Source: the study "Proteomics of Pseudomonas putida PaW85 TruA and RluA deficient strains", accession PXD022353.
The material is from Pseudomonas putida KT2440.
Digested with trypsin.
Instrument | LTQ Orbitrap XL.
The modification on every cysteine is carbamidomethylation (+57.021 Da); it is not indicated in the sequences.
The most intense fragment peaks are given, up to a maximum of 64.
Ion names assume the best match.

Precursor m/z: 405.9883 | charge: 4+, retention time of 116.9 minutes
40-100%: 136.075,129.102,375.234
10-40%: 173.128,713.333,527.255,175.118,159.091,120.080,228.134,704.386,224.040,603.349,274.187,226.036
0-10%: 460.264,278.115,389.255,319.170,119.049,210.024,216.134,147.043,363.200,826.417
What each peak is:
175.118,y1
274.187,y2
375.234,y3
704.386,y6
460.264,y8²⁺
389.255,b3
603.349,b5
120.080,F immonium
Interpretation: KLFVDVSKETVTVR
Match confidence: 99%
Mods: none; Formula: C73H125N19O22; Matched intensity: 31%; Bonds covered: 7 of 13; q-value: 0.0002; Protein match: Gluconate 2-dehydrogenase flavoprotein subunit (PP_3383, Q88HH5); Position in protein: 64-77; Taxon: Pseudomonas putida; Precursor neutral mass: 1619.924 Da; Stretches of unproven order: K1-F3, V4-D5, S7-K8, E9-V11
Looks chimeric with: YGGLLWGEHGK [z=3] - b3 278.115, y5 527.255, y6 713.333, y7 826.417